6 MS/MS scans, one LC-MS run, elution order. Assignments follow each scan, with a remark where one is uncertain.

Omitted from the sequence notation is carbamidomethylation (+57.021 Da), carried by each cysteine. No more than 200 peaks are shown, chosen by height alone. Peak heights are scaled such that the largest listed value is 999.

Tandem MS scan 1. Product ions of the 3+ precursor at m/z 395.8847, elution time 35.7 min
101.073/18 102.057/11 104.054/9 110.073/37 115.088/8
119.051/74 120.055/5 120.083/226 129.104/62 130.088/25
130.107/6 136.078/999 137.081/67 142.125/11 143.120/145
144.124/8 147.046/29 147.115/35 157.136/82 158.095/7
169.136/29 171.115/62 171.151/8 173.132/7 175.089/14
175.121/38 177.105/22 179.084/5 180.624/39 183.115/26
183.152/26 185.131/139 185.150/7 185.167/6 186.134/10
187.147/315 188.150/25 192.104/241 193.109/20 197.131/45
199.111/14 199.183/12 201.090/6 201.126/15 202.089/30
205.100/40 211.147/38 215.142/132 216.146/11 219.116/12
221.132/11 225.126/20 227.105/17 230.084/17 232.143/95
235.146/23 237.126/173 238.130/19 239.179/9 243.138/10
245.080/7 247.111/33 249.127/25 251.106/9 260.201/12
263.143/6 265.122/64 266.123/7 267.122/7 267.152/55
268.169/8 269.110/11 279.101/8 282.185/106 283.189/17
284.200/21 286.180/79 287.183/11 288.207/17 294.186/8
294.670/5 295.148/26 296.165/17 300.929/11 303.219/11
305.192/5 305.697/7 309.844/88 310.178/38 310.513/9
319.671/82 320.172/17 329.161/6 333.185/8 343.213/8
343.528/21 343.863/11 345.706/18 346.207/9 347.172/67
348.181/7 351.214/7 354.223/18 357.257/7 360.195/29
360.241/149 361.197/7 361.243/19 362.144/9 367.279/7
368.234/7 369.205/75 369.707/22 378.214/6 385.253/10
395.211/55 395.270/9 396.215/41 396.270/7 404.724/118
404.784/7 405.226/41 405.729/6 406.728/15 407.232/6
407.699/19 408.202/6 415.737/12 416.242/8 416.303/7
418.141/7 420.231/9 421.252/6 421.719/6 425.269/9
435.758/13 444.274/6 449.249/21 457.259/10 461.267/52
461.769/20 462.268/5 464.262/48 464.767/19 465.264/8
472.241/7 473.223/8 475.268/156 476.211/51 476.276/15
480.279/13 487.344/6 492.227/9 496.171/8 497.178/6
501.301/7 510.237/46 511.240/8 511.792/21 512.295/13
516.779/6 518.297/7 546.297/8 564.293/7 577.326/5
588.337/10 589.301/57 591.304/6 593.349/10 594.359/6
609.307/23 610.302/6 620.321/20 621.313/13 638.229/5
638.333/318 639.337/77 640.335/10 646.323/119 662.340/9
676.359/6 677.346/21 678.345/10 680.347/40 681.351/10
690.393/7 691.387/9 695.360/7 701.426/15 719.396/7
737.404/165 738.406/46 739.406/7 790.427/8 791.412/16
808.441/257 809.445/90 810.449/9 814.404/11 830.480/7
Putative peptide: YTIAVYDGRK
How sure: 99%
Other candidates: none in contention
Formula: C54H84N14O16; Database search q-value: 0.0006
Fragment assignments: 129.104 y1-H2O, 130.088 y1-NH3, 130.107 y1-H2O isotope, 136.078 imm. Y, 137.081 imm. Y isotope, 143.120 internal AV-CO, 144.124 internal AV-CO isotope, 147.115 y1, 157.136 internal IA-CO, 171.115 internal AV, 180.624 y3++, 185.131 internal IA, 186.134 internal IA isotope, 187.147 internal TI-CO, 188.150 internal TI-CO isotope, 197.131 internal TI-H2O, 215.142 internal TI, 216.146 internal TI isotope, 235.146 internal VY-CO, 237.126 a2, 238.130 a2 isotope, 247.111 b2-H2O, 251.106 internal YD-CO, 263.143 internal VY, 265.122 b2, 266.123 b2 isotope, 268.169 internal TIA-H2O, 279.101 internal YD, 284.200 internal IAV, 286.180 internal TIA, 287.183 internal TIA isotope, 303.219 y2, 319.671 y5++, 320.172 y5++ isotope, 329.161 internal DGR, 343.213 y3-NH3, 360.195 b3-H2O, 360.241 y3, 361.197 b3-H2O isotope, 361.243 y3 isotope, 369.205 y6++, 369.707 y6++ isotope, 385.253 internal TIAV, 404.724 y7++, 405.226 y7++ isotope, 405.729 y7++ 2nd isotope, 421.252 a4, 449.249 b4, 457.259 y4-H2O, 461.267 y8++, 461.769 y8++ isotope, 462.268 y8++ 2nd isotope, 475.268 y4, 476.276 y4 isotope, 492.227 internal YDGR, 511.792 y9++, 512.295 y9++ isotope, 620.321 y5-H2O, 621.313 y5-NH3, 638.333 y5, 639.337 y5 isotope, 640.335 y5 2nd isotope, 719.396 y6-H2O, 737.404 y6, 738.406 y6 isotope, 739.406 y6 2nd isotope, 790.427 y7-H2O, 791.412 y7-NH3, 808.441 y7, 809.445 y7 isotope, 810.449 y7 2nd isotope

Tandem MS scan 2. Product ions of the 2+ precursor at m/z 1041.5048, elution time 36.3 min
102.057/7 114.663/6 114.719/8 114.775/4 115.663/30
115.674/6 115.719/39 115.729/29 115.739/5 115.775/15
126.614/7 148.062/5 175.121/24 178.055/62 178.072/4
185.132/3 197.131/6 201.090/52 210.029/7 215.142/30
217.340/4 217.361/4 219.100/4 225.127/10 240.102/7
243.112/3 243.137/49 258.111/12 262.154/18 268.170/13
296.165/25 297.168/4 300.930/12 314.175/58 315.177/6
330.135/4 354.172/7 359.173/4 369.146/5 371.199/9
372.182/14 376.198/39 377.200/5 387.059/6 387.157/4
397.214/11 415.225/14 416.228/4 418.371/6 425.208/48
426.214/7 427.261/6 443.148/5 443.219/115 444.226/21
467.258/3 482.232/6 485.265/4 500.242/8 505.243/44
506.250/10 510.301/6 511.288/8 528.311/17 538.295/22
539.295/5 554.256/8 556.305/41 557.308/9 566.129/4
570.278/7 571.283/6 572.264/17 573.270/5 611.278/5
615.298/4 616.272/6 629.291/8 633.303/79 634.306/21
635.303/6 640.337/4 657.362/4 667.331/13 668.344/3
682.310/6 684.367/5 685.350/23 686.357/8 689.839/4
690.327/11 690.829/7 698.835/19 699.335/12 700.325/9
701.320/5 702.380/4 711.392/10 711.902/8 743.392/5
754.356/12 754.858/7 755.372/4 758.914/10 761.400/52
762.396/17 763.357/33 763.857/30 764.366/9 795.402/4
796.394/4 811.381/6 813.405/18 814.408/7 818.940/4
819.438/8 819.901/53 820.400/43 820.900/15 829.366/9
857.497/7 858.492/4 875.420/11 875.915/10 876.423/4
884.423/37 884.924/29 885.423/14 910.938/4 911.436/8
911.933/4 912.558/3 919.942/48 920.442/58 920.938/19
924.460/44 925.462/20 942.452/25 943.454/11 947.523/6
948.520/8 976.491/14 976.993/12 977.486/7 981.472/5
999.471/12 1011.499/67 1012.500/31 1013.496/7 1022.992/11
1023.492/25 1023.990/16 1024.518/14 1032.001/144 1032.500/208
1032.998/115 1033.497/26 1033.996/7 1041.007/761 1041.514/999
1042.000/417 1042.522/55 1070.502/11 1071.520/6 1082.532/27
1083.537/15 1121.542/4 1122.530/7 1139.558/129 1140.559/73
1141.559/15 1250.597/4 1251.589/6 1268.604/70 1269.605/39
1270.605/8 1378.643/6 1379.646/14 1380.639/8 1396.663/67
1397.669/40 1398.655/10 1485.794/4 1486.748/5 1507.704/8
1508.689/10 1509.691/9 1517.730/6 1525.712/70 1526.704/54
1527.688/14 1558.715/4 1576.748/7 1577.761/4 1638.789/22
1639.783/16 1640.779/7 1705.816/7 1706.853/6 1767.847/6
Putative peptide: ELAEIEQEGASYKQENSR at M+1
How sure: 99%
Other candidates: none in contention
Formula: C86H137N25O35; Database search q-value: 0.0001
Fragment assignments: 102.057 a1, 175.121 y1, 185.132 internal LA, 201.090 internal AE, 215.142 a2, 225.127 b2-H2O, 240.102 internal EQ-H2O, 243.137 b2, 258.111 internal EQ, 262.154 y2, 296.165 b3-H2O, 297.168 b3-H2O isotope, 314.175 b3, 315.177 b3 isotope, 354.172 internal EIE-H2O, 359.173 y3-NH3, 369.146 internal EQE-H2O, 371.199 internal IEQ, 372.182 internal EIE, 376.198 y3, 377.200 y3 isotope, 387.157 internal EQE, 415.225 a4, 416.228 a4 isotope, 425.208 b4-H2O, 426.214 b4-H2O isotope, 427.261 internal LAEI, 443.219 b4, 444.226 b4 isotope, 500.242 internal EIEQ, 505.243 y4, 506.250 y4 isotope, 528.311 a5, 538.295 b5-H2O, 539.295 b5-H2O isotope, 556.305 b5, 557.308 b5 isotope, 570.278 y10++, 615.298 y5-H2O, 616.272 y5-NH3, 633.303 y5, 634.306 y5 isotope, 685.350 b6, 686.357 b6 isotope, 690.327 y12-NH3++, 690.829 y12-NH3++ isotope, 698.835 y12++, 699.335 y12++ isotope, 743.392 y6-H2O, 754.356 y13-H2O++, 754.858 y13-H2O++ isotope, 761.400 y6, 763.357 y13++, 763.857 y13++ isotope, 795.402 b7-H2O, 811.381 y14-NH3++, 813.405 b7, 814.408 b7 isotope, 819.901 y14++, 820.400 y14++ isotope, 820.900 y14++ 2nd isotope, 875.420 y15-H2O++, 875.915 y15-H2O++ isotope, 876.423 y15-H2O++ 2nd isotope, 884.423 y15++, 884.924 y15++ isotope, 885.423 y15++ 2nd isotope, 910.938 y16-H2O++, 911.436 y16-NH3++, 911.933 y16-NH3++ isotope, 919.942 y16++, 920.442 y16++ isotope, 920.938 y16++ 2nd isotope, 924.460 y7, 925.462 y7 isotope, 942.452 b8, 943.454 b8 isotope, 976.491 y17++, 976.993 y17++ isotope, 977.486 y17++ 2nd isotope, 981.472 b9-H2O, 999.471 b9, 1011.499 y8, 1012.500 y8 isotope, 1013.496 y8 2nd isotope, 1032.001 precursor-H2O++, 1032.500 precursor-NH3++, 1032.998 precursor-NH3++ isotope, 1033.497 precursor-NH3++ 2nd isotope, 1033.996 precursor-NH3++ 3rd isotope, 1041.007 precursor++, 1041.514 precursor++ isotope, 1082.532 y9, 1083.537 y9 isotope, 1121.542 y10-H2O, 1122.530 y10-NH3, 1139.558 y10, 1140.559 y10 isotope, 1141.559 y10 2nd isotope, 1250.597 y11-H2O, 1268.604 y11, 1269.605 y11 isotope, 1270.605 y11 2nd isotope, 1378.643 y12-H2O, 1379.646 y12-NH3, 1380.639 y12-NH3 isotope, 1396.663 y12, 1397.669 y12 isotope, 1507.704 y13-H2O, 1508.689 y13-NH3, 1509.691 y13-NH3 isotope, 1525.712 y13, 1526.704 y13 isotope, 1638.789 y14, 1639.783 y14 isotope, 1640.779 y14 2nd isotope, 1705.816 b15, 1767.847 y15

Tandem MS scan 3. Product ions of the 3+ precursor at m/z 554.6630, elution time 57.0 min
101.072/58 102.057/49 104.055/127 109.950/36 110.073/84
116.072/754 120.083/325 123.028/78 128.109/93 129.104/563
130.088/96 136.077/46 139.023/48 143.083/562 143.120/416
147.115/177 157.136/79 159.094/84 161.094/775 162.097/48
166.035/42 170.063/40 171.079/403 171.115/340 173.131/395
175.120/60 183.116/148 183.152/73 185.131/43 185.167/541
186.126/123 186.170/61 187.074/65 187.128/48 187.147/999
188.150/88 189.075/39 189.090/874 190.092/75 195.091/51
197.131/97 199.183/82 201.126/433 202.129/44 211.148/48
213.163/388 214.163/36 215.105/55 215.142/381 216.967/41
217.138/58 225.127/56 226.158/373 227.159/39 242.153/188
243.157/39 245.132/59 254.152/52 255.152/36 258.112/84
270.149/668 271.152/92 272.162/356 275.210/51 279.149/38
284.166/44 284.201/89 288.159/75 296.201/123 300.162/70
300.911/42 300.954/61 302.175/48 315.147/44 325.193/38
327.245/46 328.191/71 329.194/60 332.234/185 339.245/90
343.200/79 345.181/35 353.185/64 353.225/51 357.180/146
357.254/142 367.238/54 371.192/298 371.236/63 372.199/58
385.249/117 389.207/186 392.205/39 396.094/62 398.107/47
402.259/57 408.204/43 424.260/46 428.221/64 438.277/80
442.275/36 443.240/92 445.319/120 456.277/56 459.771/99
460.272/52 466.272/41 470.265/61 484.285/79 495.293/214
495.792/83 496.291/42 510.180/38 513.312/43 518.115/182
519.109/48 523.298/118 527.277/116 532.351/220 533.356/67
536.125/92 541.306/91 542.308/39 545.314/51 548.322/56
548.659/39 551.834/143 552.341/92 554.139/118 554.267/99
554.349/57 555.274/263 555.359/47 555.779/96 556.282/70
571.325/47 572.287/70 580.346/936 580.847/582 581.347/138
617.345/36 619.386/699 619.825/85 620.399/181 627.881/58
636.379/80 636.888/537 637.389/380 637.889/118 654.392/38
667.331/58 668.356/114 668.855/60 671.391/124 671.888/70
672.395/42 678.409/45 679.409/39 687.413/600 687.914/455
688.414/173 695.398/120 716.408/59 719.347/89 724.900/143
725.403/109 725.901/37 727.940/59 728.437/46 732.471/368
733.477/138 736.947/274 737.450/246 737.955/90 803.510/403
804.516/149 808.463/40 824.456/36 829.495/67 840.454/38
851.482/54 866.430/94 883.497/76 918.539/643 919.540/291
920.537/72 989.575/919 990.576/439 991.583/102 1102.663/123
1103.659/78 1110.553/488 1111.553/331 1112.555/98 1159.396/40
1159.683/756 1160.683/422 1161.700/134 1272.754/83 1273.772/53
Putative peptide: STVTIGLADALSSLGKK at M+1
How sure: 99%
Other candidates: none in contention
Formula: C72H129N19O25; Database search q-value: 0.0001
Fragment assignments: 129.104 y1-H2O, 130.088 y1-NH3, 143.120 internal IG-CO, 147.115 y1, 157.136 internal LA-CO, 161.094 a2, 162.097 a2 isotope, 171.079 b2-H2O, 171.115 internal IG, 173.131 internal TV-CO, 183.116 internal TV-H2O, 185.131 internal LA, 186.126 internal GK, 187.074 internal AD, 187.147 internal TI-CO, 188.150 internal TI-CO isotope, 189.090 b2, 190.092 b2 isotope, 197.131 internal TI-H2O, 201.126 internal TV, 202.129 internal TV isotope, 215.142 internal TI, 242.153 internal GLA, 243.157 internal GLA isotope, 254.152 internal TIG-H2O, 258.112 internal ADA, 270.149 b3-H2O, 271.152 b3-H2O isotope, 272.162 internal TIG, 275.210 y2, 284.166 internal TVT-H2O, 284.201 internal IGL, 288.159 b3, 300.162 internal LAD, 302.175 internal TVT, 332.234 y3, 345.181 internal SSLG, 357.180 internal GLAD, 371.236 internal VTIG, 385.249 internal TIGL, 389.207 b4, 402.259 y8++, 445.319 y4, 459.771 y9++, 460.272 y9++ isotope, 484.285 b5-H2O, 495.293 y10++, 495.792 y10++ isotope, 496.291 y10++ 2nd isotope, 532.351 y5, 533.356 y5 isotope, 541.306 b6-H2O, 542.308 b6-H2O isotope, 548.322 precursor-H2O+++, 548.659 precursor-H2O+++ isotope, 551.834 y11++, 552.341 y11++ isotope, 580.346 y12++, 580.847 y12++ isotope, 581.347 y12++ 2nd isotope, 619.386 y6, 627.881 y13-H2O++, 636.888 y13++, 637.389 y13++ isotope, 637.889 y13++ 2nd isotope, 654.392 b7-H2O, 678.409 y14-H2O++, 687.413 y14++, 687.914 y14++ isotope, 688.414 y14++ 2nd isotope, 727.940 y15-H2O++, 728.437 y15-H2O++ isotope, 732.471 y7, 733.477 y7 isotope, 736.947 y15++, 737.450 y15++ isotope, 737.955 y15++ 2nd isotope, 803.510 y8, 804.516 y8 isotope, 840.454 b9-H2O, 918.539 y9, 919.540 y9 isotope, 920.537 y9 2nd isotope, 989.575 y10, 990.576 y10 isotope, 991.583 y10 2nd isotope, 1102.663 y11, 1103.659 y11 isotope, 1159.683 y12, 1160.683 y12 isotope

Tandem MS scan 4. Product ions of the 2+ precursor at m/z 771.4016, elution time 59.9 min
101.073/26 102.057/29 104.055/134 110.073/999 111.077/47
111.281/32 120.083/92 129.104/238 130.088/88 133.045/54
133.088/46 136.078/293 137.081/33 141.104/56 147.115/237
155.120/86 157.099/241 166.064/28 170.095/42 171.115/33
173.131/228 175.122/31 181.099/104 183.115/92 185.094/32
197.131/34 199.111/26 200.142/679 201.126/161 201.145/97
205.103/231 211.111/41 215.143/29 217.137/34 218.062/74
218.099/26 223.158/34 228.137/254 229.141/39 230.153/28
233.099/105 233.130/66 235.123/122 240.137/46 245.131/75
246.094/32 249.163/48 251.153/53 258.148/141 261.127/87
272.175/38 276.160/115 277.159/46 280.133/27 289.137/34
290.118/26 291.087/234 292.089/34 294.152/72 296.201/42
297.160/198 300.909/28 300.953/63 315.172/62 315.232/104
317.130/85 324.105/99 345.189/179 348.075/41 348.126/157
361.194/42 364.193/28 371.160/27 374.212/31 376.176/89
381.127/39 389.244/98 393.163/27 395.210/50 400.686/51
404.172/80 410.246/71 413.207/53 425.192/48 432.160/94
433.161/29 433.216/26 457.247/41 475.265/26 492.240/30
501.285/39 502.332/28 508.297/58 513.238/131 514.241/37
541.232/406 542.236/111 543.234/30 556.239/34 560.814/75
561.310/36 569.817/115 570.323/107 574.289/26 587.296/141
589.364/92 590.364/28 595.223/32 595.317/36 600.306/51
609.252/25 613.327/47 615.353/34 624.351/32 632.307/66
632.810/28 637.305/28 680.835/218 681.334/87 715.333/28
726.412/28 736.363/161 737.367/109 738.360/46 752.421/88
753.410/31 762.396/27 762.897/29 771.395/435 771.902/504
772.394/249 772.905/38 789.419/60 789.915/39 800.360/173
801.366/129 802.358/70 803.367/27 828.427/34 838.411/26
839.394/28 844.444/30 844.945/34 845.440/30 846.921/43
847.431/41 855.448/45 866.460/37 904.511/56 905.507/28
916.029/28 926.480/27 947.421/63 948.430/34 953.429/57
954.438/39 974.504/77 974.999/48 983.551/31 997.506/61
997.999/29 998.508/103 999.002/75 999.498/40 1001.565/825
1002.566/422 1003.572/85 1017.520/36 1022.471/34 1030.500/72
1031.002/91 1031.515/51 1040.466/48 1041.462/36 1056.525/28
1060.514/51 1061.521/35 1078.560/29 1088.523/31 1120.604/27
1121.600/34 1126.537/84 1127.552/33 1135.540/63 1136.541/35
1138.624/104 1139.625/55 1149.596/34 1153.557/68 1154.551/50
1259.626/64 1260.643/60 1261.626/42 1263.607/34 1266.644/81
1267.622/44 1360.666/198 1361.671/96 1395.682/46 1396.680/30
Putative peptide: [Formyl]-MMLHPSIDSLLEK
How sure: 80%
Other candidates: none in contention
Fragment assignments: 102.057 imm. E, 104.055 imm. M, 110.073 imm. H, 111.077 imm. H isotope, 129.104 y1-H2O, 130.088 y1-NH3, 147.115 y1, 258.148 y2-H2O, 276.160 y2, 291.087 b2, 292.089 b2 isotope, 376.176 a3, 389.244 y3, 404.172 b3, 413.207 internal PSID, 501.285 y9++, 502.332 y4, 513.238 a4, 514.241 a4 isotope, 541.232 b4, 542.236 b4 isotope, 560.814 y10-H2O++, 561.310 y10-H2O++ isotope, 569.817 y10++, 570.323 y10++ isotope, 589.364 y5, 590.364 y5 isotope, 613.327 internal PSIDSL, 762.396 precursor-H2O++, 762.897 precursor-H2O++ isotope, 771.395 precursor++, 771.902 precursor++ isotope, 838.411 b7, 904.511 y8, 905.507 y8 isotope, 953.429 b8, 954.438 b8 isotope, 983.551 y9-H2O, 1001.565 y9, 1002.566 y9 isotope, 1003.572 y9 2nd isotope, 1040.466 b9, 1041.462 b9 isotope, 1121.600 y10-NH3, 1135.540 b10-H2O, 1136.541 b10-H2O isotope, 1138.624 y10, 1139.625 y10 isotope, 1153.557 b10, 1154.551 b10 isotope, 1266.644 b11, 1395.682 b12, 1396.680 b12 isotope

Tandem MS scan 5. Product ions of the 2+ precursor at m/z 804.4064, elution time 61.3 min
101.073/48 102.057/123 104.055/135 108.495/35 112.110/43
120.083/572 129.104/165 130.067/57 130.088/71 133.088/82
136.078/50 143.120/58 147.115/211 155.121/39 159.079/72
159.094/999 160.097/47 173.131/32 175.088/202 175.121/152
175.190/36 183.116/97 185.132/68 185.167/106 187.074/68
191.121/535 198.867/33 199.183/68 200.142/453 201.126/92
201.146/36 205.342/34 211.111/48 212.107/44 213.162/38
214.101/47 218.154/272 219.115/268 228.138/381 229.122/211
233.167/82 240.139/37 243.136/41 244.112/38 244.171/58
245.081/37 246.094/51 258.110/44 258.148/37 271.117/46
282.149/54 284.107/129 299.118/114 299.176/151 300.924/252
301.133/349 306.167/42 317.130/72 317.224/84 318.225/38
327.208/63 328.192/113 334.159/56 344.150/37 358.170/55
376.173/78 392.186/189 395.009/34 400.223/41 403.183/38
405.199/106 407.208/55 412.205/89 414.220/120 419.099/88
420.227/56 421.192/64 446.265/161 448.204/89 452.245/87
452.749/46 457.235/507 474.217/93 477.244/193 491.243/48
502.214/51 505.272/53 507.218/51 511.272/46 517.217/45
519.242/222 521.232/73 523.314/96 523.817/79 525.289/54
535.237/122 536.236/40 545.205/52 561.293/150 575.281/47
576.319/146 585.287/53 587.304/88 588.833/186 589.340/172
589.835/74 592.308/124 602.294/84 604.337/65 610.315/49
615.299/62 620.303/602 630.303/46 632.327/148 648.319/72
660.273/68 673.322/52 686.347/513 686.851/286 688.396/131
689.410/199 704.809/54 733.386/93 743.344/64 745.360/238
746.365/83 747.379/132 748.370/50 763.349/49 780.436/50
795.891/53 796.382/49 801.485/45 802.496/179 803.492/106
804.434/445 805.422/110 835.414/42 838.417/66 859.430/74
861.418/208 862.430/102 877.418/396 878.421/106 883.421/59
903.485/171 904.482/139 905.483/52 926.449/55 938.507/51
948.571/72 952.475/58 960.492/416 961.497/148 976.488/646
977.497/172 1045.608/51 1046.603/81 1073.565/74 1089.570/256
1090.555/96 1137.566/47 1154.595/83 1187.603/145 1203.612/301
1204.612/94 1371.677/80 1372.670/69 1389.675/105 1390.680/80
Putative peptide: unknown

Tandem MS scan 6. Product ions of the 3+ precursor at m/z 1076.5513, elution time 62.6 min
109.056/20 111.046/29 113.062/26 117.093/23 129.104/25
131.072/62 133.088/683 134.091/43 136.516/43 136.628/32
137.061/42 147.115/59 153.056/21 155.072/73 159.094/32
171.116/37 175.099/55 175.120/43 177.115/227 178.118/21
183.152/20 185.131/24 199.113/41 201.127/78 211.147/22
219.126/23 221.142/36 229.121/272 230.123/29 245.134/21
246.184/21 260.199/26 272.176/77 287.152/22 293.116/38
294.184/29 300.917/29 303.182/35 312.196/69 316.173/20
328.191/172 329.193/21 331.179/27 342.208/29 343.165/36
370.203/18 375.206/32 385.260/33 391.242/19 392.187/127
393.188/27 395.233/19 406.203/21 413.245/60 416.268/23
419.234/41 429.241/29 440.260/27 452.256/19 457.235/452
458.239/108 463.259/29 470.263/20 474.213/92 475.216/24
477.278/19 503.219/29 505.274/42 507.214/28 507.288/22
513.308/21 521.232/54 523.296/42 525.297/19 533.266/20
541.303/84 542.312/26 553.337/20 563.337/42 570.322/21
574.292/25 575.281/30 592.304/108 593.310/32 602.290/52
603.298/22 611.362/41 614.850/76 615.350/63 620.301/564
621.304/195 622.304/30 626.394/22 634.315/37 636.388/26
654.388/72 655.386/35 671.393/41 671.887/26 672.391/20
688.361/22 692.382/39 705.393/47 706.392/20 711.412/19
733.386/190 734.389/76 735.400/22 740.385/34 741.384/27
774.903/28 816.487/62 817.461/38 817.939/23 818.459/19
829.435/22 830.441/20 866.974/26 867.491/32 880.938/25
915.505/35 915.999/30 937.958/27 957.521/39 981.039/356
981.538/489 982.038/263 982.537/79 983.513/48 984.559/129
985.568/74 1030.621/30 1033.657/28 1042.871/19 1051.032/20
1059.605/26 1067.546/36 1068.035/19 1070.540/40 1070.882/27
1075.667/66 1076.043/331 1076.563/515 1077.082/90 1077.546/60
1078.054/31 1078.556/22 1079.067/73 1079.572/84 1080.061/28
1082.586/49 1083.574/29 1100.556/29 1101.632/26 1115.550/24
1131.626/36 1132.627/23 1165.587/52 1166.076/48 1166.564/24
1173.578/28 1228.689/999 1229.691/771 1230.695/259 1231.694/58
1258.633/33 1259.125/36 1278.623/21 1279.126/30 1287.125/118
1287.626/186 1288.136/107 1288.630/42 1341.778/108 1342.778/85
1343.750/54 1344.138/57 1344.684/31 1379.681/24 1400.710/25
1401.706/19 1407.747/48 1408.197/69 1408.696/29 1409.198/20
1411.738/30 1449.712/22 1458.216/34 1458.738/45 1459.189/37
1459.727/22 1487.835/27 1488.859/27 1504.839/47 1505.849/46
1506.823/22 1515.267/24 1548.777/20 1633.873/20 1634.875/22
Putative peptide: TPLTGAIGWTELLNETELNSEQHEFIQR at M+1
How sure: 85%
Other candidates: none in contention
Formula: C142H220N38O48
Fragment assignments: 159.094 imm. W, 171.116 a2, 175.120 y1, 199.113 b2, 294.184 b3-H2O, 303.182 y2, 312.196 b3, 395.233 b4-H2O, 413.245 b4, 416.268 y3, 452.256 b5-H2O, 470.263 b5, 513.308 a6, 523.296 b6-H2O, 541.303 b6, 563.337 y4, 626.394 a7, 636.388 b7-H2O, 654.388 b7, 655.386 b7 isotope, 692.382 y5, 711.412 b8, 829.435 y6, 830.441 y6 isotope, 1070.540 precursor-NH3+++, 1070.882 precursor-NH3+++ isotope, 1165.587 y19++, 1173.578 y9, 1258.633 y20++, 1259.125 y20++ isotope, 1278.623 y21-NH3++, 1279.126 y21-NH3++ isotope, 1287.125 y21++, 1287.626 y21++ isotope, 1288.136 y21++ 2nd isotope, 1288.630 y21++ 3rd isotope, 1400.710 y11, 1401.706 y11 isotope, 1449.712 y25-NH3++, 1458.216 y25++

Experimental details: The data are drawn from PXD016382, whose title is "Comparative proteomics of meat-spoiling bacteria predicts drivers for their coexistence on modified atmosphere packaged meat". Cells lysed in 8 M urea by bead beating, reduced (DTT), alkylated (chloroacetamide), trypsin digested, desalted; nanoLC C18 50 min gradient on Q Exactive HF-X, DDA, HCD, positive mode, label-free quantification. Recorded for this sample: material: bacterial cells; medium: meat simulation medium; time: exponential growth phase. Digested with trypsin. Acquisition: HCD on Q Exactive HF-X.